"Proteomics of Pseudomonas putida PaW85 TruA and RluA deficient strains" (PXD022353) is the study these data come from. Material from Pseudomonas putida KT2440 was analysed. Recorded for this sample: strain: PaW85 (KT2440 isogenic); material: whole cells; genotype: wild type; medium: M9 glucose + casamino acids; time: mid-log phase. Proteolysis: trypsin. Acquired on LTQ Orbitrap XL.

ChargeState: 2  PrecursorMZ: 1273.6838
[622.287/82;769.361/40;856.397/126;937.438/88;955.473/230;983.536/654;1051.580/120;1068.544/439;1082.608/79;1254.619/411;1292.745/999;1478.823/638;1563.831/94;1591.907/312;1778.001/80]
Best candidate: IQQHDFSVIWPIVPQWNVIAR
How sure: 90%
Competing matches: none
Formula: C121H180N32O29; Calculated monoisotopic mass: 2545.3594 Da; Precursor error: -2.5 ppm; Explained intensity: 97%; Bond coverage: 8 of 20; Protein match: LPS-assembly protein LptD (lptD, A5VXJ8); Protein positions: 826-846; Precursor neutral mass: 2545.353 Da; Order not shown by the fragments: I1-D5, P11-I12, P14-R21
Explained peaks:
1292.745 y(11)
983.536 y(8)
1478.823 y(12)
1068.544 b(9)
1254.619 b(10)
1591.907 y(13)
955.473 b(8)
856.397 b(7)
1563.831 b(13)
937.438 b(8)-H2O
622.287 b(5)
1778.001 y(15)
1082.608 y(9)
769.361 b(6)